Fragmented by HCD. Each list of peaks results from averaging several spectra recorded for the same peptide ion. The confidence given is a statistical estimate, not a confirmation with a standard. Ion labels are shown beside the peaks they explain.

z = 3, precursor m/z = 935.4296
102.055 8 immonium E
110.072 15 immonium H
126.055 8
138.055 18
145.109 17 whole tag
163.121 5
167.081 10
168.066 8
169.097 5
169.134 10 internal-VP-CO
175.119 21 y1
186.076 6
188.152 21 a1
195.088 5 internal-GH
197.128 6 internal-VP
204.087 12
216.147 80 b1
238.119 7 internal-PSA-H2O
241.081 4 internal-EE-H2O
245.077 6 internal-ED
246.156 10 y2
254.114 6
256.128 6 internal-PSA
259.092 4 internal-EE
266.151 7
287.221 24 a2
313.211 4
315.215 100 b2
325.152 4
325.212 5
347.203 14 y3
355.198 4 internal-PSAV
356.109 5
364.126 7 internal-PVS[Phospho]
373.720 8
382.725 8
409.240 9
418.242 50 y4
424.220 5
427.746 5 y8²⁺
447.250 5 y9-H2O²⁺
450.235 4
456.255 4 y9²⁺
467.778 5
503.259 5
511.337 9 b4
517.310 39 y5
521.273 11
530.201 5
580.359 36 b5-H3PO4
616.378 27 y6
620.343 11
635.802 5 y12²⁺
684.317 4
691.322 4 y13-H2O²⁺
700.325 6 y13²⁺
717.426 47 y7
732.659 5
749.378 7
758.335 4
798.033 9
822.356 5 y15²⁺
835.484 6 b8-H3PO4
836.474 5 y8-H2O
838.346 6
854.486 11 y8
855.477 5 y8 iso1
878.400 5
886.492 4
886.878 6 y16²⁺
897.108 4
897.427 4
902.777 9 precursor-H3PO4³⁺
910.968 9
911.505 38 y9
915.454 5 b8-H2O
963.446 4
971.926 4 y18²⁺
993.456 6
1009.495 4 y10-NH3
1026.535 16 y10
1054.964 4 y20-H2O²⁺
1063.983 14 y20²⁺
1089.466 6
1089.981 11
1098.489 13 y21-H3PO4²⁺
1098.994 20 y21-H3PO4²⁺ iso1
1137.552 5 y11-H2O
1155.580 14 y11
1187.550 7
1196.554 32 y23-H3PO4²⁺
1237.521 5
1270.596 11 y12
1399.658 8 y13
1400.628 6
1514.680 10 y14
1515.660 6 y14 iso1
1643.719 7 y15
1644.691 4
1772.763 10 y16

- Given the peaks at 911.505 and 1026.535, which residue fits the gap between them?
  A difference of 115.030 is observed; it matches aspartate (D), residue mass 115.027.

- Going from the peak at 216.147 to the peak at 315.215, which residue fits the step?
  The residue mass of valine (V) is 99.068, which matches the gap of 99.068.

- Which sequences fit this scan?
  [iTRAQ4plex]-AVPVS[Phospho]PSAVEEDEDEDGHTVVATAR (prob. 99%)

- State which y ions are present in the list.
  y1, y2, y3, y4, y5, y6, y7, y8, y9, y10, y11, y12, y13, y14, y15, y16, y18 and y20.

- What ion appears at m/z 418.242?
  Peak m/z 418.242 -> y4: the last 4 residues (ATAR), charge 1+.

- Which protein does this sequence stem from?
  Tight junction protein 1 (Tjp1, P39447), residues 1610 to 1634.

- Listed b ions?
  b1, b2 and b4.